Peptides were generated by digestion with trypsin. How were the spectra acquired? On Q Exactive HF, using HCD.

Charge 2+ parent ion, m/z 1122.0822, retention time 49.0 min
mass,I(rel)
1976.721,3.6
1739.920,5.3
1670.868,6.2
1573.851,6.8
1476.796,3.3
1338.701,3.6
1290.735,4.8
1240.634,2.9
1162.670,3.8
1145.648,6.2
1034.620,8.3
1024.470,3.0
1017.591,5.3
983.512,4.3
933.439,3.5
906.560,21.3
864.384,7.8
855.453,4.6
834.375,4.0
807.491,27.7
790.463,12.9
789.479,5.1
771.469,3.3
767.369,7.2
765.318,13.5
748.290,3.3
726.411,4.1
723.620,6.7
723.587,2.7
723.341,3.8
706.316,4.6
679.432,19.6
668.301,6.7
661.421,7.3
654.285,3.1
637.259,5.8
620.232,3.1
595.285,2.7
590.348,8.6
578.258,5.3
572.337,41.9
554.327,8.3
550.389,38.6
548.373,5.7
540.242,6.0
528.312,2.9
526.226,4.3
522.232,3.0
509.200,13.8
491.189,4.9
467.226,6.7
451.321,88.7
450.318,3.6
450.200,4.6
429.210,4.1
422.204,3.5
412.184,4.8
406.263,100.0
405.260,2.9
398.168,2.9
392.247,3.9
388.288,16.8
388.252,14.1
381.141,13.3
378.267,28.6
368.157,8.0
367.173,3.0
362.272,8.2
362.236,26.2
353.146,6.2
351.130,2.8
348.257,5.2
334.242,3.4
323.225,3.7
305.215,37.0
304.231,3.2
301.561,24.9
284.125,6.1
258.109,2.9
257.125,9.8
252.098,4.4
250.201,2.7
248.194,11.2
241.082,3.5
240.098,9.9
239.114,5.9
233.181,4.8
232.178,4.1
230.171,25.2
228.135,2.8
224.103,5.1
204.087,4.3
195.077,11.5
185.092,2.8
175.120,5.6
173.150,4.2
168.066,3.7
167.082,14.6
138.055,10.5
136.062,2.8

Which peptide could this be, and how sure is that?
[+304.2071]-TPS[+79.9663]PGEQQQVQEVK[+304.2071] [99%]

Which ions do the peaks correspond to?
ion	m/z
y1	451.321
y2	550.389
y3	679.432
y4	807.491
y5	906.560
y6	1034.620
y7	1162.670
y8	1290.735
y10	1476.796
y11	1573.851
b1	406.263
b4	767.369
y3-H2O	661.421
y4-H2O	789.479
y4-NH3	790.463
y6-NH3	1017.591
y7-NH3	1145.648
y13-H3PO4	1739.920
b3-H3PO4	572.337
b5-H3PO4	726.411
b6-H3PO4	855.453
b7-H3PO4	983.512
b10-H3PO4	1338.701
a1	378.267
int. QV	228.135
int. EQ-H2O	240.098
int. QQ	257.125
int. EQ	258.109
int. PGE	284.125
int. PGEQ	412.184
int. PGEQQ	540.242
int. PGEQQQ	668.301
cleaved tag	305.215